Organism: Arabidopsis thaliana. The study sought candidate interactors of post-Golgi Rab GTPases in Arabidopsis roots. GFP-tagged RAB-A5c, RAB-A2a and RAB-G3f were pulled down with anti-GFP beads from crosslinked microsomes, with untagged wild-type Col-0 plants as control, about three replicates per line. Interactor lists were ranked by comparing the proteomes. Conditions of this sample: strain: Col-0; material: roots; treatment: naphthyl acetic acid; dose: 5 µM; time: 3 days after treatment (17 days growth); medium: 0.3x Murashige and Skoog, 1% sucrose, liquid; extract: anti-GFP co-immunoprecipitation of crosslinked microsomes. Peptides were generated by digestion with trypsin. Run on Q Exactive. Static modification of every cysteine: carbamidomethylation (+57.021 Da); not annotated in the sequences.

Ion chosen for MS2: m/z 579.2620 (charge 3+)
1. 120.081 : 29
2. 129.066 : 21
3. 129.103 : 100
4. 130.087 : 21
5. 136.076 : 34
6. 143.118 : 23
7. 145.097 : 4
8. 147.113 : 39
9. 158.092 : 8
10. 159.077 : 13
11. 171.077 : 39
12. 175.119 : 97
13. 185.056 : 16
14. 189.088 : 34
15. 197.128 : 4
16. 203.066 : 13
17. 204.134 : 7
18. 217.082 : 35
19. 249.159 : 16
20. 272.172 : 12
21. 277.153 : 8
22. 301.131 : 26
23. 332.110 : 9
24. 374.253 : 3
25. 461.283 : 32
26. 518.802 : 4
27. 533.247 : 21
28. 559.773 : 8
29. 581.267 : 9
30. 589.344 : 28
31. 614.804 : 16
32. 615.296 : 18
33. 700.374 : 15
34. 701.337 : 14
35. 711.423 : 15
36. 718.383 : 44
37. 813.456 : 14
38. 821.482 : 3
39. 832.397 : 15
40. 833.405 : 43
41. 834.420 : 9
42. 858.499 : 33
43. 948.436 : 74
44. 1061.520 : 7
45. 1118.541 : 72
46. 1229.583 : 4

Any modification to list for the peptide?
None to report.

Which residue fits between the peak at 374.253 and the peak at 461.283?
Gap 87.030: serine (S), residue mass 87.032.

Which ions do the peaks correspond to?
158.09	y1-NH3
159.08	SA internal
175.12	y1
185.06	DS-H2O internal
189.09	a2
203.07	DS internal
217.08	b2
332.11	b3
374.25	y3
461.28	y4
559.77	y10++
589.34	y5
614.80	y11-H2O++
615.30	y11-NH3++
700.37	y6-H2O
718.38	y6
833.41	y7
948.44	y8
1061.52	y9
1118.54	y10
1229.58	y11-NH3

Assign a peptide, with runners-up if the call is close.
TDDSAQGLDDEQSAKR (very high)

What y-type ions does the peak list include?
y1, y3, y4, y5, y6, y7, y8, y9 and y10.

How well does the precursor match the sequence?
m/z (calc) = 579.2625; error = -0.9 ppm.